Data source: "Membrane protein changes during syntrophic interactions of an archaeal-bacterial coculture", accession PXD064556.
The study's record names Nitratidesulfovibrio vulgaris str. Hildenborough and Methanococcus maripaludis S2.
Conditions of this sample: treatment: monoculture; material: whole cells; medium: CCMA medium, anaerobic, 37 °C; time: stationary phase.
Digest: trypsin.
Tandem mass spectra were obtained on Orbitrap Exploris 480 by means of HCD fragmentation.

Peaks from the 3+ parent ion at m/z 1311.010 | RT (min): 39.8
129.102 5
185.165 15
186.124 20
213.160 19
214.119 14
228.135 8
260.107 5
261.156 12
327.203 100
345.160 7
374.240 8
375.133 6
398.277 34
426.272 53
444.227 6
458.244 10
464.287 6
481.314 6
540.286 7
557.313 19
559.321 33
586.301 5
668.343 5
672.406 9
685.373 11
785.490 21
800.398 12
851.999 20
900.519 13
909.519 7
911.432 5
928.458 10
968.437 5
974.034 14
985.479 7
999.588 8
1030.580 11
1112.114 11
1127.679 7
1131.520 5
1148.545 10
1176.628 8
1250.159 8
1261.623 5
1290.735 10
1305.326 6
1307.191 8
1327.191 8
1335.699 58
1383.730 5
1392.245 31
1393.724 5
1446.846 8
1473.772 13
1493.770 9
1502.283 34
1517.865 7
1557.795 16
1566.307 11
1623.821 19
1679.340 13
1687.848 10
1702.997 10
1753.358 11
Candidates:
* VLNVMQDQGYIGNFEYIEDGKAGVYKVDLIGQINK, probability 0.99
PTMs: none | Chemical formula: C177H276N44O55S | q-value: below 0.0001 | Protein: Small ribosomal subunit protein uS8 (rps8, Q6LXD8) | Protein positions: 37-71
Peak labels:
129.102 5 y1-H2O
185.165 15 a2
186.124 20 int GK
213.160 19 b2
214.119 14 int NV
228.135 8 int LN
260.107 5 int MQ
261.156 12 y2
327.203 100 b3
345.160 7 int NVM
374.240 8 y3
375.133 6 int MQD
398.277 34 a4
426.272 53 b4
444.227 6 ?
458.244 10 int LNVM
464.287 6 ?
481.314 6 ?
540.286 7 b5-NH3
557.313 19 b5
559.321 33 y5
586.301 5 ?
668.343 5 b6-NH3
672.406 9 y6
685.373 11 b6
785.490 21 y7
800.398 12 b7
851.999 20 y16++
900.519 13 y8
909.519 7 y17++
911.432 5 b8-NH3
928.458 10 b8
968.437 5 ?
974.034 14 y18++
985.479 7 b9
999.588 8 y9
1030.580 11 y19++
1112.114 11 y20++
1127.679 7 y10
1131.520 5 b10-NH3
1148.545 10 b10
1176.628 8 y21++
1250.159 8 y22++
1261.623 5 b11
1290.735 10 y11
1305.326 6 parent-NH3+++
1307.191 8 y23++
1327.191 8 y24-NH3++
1335.699 58 y24++
1383.730 5 y25-NH3++
1392.245 31 y25++
1393.724 5 ?
1446.846 8 y13
1473.772 13 y26++
1493.770 9 y27-NH3++
1502.283 34 y27++
1517.865 7 y14
1557.795 16 y28-NH3++
1566.307 11 y28++
1623.821 19 y29++
1679.340 13 y30-NH3++
1687.848 10 y30++
1702.997 10 y16
1753.358 11 y31++